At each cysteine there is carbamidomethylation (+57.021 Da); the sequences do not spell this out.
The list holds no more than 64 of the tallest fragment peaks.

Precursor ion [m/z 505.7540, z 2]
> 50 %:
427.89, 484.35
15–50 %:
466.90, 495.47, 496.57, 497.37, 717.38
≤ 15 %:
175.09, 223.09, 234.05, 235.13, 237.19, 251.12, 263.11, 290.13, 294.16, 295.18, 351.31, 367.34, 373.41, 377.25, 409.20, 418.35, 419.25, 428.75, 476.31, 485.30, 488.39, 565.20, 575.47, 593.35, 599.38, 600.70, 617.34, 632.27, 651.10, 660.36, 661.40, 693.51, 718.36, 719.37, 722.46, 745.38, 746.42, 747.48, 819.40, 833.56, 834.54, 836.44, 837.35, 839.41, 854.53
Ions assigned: 175.09: y1+ +R, 290.13: y2+ +D, 418.35: y3+ +Q, 660.36: y5+ +EL, 717.38: y6+ +G, 427.89: y7++ +H, 294.16: b2+ +(carb)-LH, 351.31: b3+ +G, 593.35: b5+ +EL, 496.57: p-H2O++, 661.40: y5+ M+1, 718.36: y6+ M+1
Candidate: (carb)-LHGELQDR 90%
Elemental formula: C41H67N15O15
Monoisotopic mass: 1009.4941 Da
Precursor mass error: -0.7 ppm
Matched intensity: 36%
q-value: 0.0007
Protein match: Nucleolar RNA helicase 2 (DDX21, Q9NR30)
Position in protein: 248-255
Species: Homo sapiens
Neutral mass: 1009.493 Da

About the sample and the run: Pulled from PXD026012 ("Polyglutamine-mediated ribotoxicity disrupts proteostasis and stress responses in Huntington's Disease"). The study covers Homo sapiens and Mus musculus. Sample details: method: CID, ion trap MS/MS peak list (MaxQuant). Digested with trypsin. Fragment m/z values are accurate only to about 0.5.